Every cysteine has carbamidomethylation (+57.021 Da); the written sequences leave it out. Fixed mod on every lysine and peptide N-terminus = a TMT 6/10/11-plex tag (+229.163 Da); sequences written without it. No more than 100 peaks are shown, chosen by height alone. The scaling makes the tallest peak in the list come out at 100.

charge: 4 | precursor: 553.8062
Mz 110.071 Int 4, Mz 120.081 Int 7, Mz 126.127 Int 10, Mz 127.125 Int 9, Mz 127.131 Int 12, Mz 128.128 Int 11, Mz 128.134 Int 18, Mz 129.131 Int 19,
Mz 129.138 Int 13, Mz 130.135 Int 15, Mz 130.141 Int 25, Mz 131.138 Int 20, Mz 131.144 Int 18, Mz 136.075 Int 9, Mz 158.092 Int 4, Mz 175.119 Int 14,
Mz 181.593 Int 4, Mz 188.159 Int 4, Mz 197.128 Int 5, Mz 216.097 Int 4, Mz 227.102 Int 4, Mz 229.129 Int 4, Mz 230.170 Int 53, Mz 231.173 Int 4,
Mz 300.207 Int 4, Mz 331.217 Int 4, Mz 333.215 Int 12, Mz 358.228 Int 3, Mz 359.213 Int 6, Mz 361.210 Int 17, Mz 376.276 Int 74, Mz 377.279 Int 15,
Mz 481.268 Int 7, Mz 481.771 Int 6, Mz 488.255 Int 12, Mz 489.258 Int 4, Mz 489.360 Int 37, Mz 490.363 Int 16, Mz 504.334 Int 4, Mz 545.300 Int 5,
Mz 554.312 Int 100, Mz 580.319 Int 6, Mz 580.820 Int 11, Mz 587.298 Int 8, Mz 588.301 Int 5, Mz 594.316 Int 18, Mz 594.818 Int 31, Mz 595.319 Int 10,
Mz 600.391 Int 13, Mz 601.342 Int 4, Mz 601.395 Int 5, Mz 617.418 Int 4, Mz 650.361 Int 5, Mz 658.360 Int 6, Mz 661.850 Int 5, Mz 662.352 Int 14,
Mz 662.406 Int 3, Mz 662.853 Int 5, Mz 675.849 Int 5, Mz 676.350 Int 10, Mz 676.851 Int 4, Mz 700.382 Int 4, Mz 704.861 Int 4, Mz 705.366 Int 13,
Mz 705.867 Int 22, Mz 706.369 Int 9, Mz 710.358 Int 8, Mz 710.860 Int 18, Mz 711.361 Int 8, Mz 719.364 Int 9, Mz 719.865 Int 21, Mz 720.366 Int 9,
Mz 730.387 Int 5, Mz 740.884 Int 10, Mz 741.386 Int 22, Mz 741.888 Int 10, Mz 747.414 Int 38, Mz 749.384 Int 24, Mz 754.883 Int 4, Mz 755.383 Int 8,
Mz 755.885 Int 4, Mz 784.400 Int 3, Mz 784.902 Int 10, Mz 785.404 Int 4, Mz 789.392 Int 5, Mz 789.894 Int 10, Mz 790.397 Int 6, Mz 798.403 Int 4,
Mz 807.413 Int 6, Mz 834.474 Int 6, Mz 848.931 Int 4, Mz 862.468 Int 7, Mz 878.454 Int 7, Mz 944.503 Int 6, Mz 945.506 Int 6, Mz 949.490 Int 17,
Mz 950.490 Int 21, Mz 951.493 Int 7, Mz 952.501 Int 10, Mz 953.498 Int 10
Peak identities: 120.081 (imm(F)), 126.127 (tag reporter), 127.125 (tag reporter), 127.131 (tag reporter), 128.128 (tag reporter), 128.134 (tag reporter), 129.131 (tag reporter), 129.138 (tag reporter), 130.135 (tag reporter), 130.141 (tag reporter), 131.138 (tag reporter), 131.144 (tag reporter), 136.075 (imm(Y)), 230.170 (whole tag), 231.173 (whole tag+i), 331.217 (a_1), 359.213 (b_1), 376.276 (y_1), 377.279 (y_1+i), 481.268 (b_6²⁺), 481.771 (b_6²⁺+i), 488.255 (b_2), 489.258 (b_2+i), 489.360 (y_2), 490.363 (y_2+i), 594.316 (b_8²⁺), 600.391 (y_3-NH3), 601.342 (b_3), 601.395 (y_3-NH3+i), 617.418 (y_3), 658.360 (b_4), 675.849 (b_9²⁺), 710.358 (b_10-H2O²⁺), 719.364 (b_10²⁺), 754.883 (b_11²⁺), 789.392 (b_12-H2O²⁺), 798.403 (b_12²⁺), 944.503 (b_6-NH3), 945.506 (b_6-NH3+i)
Interpretation: EELGFRPEYSASQLK
Assignment confidence: 0.99
Molecular formula: C94[13C]8H160N22[15N]2O30
Intensity explained: 44%
Bond coverage: 12 of 14
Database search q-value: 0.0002
Taxon: Sus scrofa
Measured neutral mass: 2211.196 Da
Likely co-fragmented peptide: MPSFGLAR, charge 2, m/z 554.31; its peaks: 175.119 (y_1), 650.361 (y_6), 747.414 (y_7), 749.384 (b_5), 862.468 (b_6)

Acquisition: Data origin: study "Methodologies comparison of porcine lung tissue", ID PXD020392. Source species: Sus scrofa domesticus. The enzyme used for digestion was trypsin. The measurements used Orbitrap Fusion Lumos as the mass spectrometer and HCD for fragmentation.